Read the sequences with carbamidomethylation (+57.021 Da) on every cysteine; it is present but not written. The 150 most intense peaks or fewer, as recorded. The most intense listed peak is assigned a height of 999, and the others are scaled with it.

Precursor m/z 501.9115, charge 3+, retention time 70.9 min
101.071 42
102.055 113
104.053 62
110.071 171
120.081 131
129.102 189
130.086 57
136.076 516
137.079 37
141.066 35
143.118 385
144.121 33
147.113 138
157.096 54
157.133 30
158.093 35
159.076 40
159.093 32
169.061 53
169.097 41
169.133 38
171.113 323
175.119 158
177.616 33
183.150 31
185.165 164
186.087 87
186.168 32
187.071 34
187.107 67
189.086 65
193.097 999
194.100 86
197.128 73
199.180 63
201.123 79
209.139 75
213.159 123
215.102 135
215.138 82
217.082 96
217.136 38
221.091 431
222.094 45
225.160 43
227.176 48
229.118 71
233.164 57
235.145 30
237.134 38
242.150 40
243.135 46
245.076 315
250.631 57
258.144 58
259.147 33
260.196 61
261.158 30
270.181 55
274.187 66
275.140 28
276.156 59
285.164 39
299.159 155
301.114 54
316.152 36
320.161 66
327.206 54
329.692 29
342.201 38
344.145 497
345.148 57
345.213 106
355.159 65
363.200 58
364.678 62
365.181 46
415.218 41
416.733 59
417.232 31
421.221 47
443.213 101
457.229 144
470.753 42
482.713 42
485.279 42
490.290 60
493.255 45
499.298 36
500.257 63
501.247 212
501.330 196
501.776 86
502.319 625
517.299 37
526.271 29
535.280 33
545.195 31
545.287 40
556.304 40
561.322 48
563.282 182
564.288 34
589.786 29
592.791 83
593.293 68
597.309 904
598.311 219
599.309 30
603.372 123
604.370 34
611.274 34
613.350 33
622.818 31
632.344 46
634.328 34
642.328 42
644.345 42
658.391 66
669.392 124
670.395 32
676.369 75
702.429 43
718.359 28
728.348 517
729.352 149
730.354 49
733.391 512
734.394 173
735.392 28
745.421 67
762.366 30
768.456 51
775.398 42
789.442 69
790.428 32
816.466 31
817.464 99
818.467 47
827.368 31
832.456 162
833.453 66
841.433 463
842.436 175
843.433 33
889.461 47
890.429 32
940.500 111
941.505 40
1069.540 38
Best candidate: GYVDEVIMPHSTR, very high
PTMs: none
Formula: C65H102N18O21S
Theoretical neutral mass: 1502.7188 Da
Precursor error: -4.0 ppm
Share of listed intensity explained: 53%
Cleavages seen: 10 of 12
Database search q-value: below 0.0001
Neutral mass: 1502.713 Da
Order taken from the database: G1-Y2, S11-T12
Ion assignments: 193.10: a2, 597.31: y5, 728.35: y6, 136.08: imm(Y), 344.15: int VDE, 841.43: y7, 221.09: b2, 245.08: int DE, 598.31: y5 isotope, 842.44: y7 isotope, 110.07: imm(H), 185.17: int VI-28, 175.12: y1, 299.16: y5(2+), 729.35: y6 isotope, 457.23: int DEVI, 215.10: int VD, 213.16: int VI, 102.06: imm(E), 940.50: y8, 443.21: int VDEV, 217.08: int DE-28, 194.10: a2 isotope, 592.79: y10(2+), 201.12: int EV-28, 229.12: int EV, 593.29: y10(2+) isotope, 187.11: int VD-28, 320.16: b3, 189.09: int ST, 500.26: y4, 104.05: imm(M), 364.68: y6(2+), 363.20: y3, 345.15: int VDE isotope, 250.63: y4(2+), 730.35: y6 2nd isotope, 421.22: y7(2+), 365.18: y6(2+) isotope, 222.09: b2 isotope, 642.33: y11(2+), 470.75: y8(2+), 941.51: y8 isotope, 342.20: int EVI, 1069.54: y9, 137.08: imm(Y) isotope, 158.09: y1-17, 535.28: y9(2+), 843.43: y7 2nd isotope, 186.17: int VI-28 isotope, 599.31: y5 2nd isotope, 526.27: y9-18(2+)

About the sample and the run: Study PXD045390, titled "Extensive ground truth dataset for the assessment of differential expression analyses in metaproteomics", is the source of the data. The proteins were cleaved with trypsin. Setup: Orbitrap Exploris 480, HCD.